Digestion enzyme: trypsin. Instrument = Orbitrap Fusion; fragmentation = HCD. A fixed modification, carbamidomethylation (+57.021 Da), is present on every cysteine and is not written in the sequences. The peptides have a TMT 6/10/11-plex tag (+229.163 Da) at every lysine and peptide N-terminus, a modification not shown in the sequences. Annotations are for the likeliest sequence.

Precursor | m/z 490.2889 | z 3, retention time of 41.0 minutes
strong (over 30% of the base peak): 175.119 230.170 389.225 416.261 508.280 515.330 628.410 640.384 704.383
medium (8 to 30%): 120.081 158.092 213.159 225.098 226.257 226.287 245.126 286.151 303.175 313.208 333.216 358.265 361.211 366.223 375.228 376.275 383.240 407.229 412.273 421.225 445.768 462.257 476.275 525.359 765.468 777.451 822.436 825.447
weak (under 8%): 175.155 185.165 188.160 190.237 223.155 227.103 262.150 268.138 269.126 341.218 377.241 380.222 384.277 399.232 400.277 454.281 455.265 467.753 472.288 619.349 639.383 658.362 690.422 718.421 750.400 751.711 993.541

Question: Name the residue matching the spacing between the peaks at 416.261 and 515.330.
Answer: Delta = 99.069; match: valine (V) (residue mass 99.068).

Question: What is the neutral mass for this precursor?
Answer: 1467.845 Da, which is the difference m/z − 1.00728 multiplied by 3.

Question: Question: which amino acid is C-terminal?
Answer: Arginine [R].

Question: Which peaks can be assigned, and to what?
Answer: 158.092 y1-NH3; 175.119 y1; 230.170 intact tag; 286.151 y2-NH3; 303.175 y2; 341.218 VIQ internal; 383.240 y6++; 399.232 y3-NH3; 412.273 b2-CH4SO; 416.261 y3; 421.225 b5++; 476.275 b2; 515.330 y4; 525.359 b3-CH4SO; 628.410 y5; 640.384 b4-CH4SO; 704.383 b4; 765.468 y6

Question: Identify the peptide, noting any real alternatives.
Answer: M[+15.9949]VLDHLVIQR (confident, 99%)